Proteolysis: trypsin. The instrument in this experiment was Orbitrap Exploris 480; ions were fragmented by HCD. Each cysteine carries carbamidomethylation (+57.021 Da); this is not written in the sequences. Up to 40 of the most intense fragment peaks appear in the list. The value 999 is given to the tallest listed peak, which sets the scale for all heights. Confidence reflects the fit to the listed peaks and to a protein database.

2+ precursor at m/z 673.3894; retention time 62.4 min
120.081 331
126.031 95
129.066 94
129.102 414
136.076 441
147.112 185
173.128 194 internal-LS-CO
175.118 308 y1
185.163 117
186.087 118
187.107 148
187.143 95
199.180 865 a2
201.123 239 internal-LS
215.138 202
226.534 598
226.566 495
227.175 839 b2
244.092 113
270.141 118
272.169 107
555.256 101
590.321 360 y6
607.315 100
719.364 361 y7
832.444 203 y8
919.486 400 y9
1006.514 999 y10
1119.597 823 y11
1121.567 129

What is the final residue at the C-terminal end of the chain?
R, arginine.

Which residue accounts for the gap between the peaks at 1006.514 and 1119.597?
The spacing comes out at 113.083. That corresponds to leucine or isoleucine (L/I), residue mass 113.084.

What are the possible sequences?
ILLSSLEGSAVTR
ID confidence: near certain

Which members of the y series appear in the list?
y1, y6, y7, y8, y9, y10 and y11.